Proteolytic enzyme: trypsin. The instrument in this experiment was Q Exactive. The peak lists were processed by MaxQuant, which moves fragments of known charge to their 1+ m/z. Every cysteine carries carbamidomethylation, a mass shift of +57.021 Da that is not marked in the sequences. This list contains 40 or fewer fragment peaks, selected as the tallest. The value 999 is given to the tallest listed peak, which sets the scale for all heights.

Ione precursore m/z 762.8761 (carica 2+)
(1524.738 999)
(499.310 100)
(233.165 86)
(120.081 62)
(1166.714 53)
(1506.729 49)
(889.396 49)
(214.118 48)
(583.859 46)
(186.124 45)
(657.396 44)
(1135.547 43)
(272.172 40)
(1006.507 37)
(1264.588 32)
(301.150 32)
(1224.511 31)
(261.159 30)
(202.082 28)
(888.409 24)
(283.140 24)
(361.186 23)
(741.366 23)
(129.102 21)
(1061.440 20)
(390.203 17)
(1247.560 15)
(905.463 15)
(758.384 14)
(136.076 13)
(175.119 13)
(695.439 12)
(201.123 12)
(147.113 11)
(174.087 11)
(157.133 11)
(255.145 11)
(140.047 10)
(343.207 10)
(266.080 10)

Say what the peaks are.
175.119 = y1; 272.172 = y2; 499.310 = y4; 758.384 = y7; 905.463 = y8; 1006.507 = y9; 1135.547 = y10; 1264.588 = y11; 261.159 = b2; 390.203 = b3; 255.145 = y2-NH3; 741.366 = y7-NH3; 1247.560 = y11-NH3; 233.165 = a2; 1524.738 = precursor; 120.081 = F immonium

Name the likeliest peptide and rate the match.
FIEETFGSDARPR (very high)